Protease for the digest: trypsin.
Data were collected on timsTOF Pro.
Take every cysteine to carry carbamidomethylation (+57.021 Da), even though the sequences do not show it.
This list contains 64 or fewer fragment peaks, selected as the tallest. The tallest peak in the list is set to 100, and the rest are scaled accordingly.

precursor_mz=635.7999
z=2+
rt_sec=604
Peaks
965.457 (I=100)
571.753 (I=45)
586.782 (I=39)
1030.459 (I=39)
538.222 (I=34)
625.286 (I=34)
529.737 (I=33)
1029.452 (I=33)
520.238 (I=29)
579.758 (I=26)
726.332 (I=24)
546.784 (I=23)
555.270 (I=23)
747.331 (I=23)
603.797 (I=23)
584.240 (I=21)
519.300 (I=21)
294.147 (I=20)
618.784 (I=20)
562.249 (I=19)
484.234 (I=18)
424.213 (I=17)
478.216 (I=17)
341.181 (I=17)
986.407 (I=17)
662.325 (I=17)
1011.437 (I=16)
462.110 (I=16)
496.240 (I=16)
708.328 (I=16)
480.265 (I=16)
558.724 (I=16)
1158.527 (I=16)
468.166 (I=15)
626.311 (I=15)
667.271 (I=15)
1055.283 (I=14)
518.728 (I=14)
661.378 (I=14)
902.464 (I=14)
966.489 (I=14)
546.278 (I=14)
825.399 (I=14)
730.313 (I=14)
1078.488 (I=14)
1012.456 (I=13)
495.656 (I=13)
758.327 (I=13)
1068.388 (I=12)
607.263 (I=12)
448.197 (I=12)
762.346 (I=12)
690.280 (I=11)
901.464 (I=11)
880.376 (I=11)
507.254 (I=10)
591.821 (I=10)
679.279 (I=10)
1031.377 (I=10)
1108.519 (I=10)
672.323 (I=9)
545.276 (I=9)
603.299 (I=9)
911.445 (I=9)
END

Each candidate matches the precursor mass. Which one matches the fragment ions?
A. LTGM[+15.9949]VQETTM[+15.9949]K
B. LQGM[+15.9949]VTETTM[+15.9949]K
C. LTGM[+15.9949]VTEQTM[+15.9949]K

B (LQGM[+15.9949]VTETTM[+15.9949]K). Count the b and y ions that match: 3 for A, 7 for B and 1 for C.

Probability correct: 99%
What each peak is: {"y(2)": 294.147, "y(4)": 496.240, "y(5)": 625.286, "y(6)": 726.332, "y(7)": 825.399, "y(9)": 1029.452, "b(5)": 545.276, "y(5)-18": 607.263, "y(6)-18": 708.328, "y(8)-17^2": 478.216, "y(9)-64": 965.457, "y(9)-18": 1011.437, "b(7)-17": 758.327, "y(9) M+1": 1030.459}